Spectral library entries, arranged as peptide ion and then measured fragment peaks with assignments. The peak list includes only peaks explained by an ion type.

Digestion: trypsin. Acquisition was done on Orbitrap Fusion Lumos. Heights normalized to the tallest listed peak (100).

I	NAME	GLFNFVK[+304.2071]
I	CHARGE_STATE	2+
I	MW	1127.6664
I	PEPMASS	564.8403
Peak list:
mz:120.080; RelativeIntensity:41; ann:immonium F
mz:143.117; RelativeIntensity:9; ann:a2
mz:171.112; RelativeIntensity:5; ann:b2
mz:234.123; RelativeIntensity:14; ann:FN-CO internal
mz:262.118; RelativeIntensity:32; ann:FN internal
mz:305.214; RelativeIntensity:8; ann:intact tag
mz:318.180; RelativeIntensity:5; ann:b3
mz:361.186; RelativeIntensity:2; ann:NFV internal
mz:409.186; RelativeIntensity:6; ann:FNF internal
mz:415.196; RelativeIntensity:5; ann:b4-NH3
mz:451.319; RelativeIntensity:100; ann:y1
mz:550.387; RelativeIntensity:66; ann:y2
mz:551.296; RelativeIntensity:2; ann:a5
mz:579.292; RelativeIntensity:3; ann:b5
mz:697.454; RelativeIntensity:26; ann:y3
mz:794.467; RelativeIntensity:4; ann:y4-NH3
mz:811.497; RelativeIntensity:13; ann:y4
Confidence in the match: 0.98

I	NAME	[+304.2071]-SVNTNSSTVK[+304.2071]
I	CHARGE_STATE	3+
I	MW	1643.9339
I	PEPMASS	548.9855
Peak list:
mz:216.098; RelativeIntensity:5; ann:NT internal
mz:303.130; RelativeIntensity:5; ann:TNS internal
mz:305.215; RelativeIntensity:8; ann:intact tag
mz:392.246; RelativeIntensity:20; ann:b1
mz:451.321; RelativeIntensity:100; ann:y1
mz:463.322; RelativeIntensity:6; ann:a2
mz:491.316; RelativeIntensity:29; ann:b2
mz:577.364; RelativeIntensity:5; ann:a3
mz:605.359; RelativeIntensity:64; ann:b3
mz:651.438; RelativeIntensity:17; ann:y3
mz:678.413; RelativeIntensity:6; ann:a4
mz:688.396; RelativeIntensity:14; ann:b4-H2O
mz:706.405; RelativeIntensity:25; ann:b4
mz:738.470; RelativeIntensity:10; ann:y4
mz:820.447; RelativeIntensity:10; ann:b5
mz:825.502; RelativeIntensity:8; ann:y5
mz:907.485; RelativeIntensity:5; ann:b6
Confidence in the match: 0.99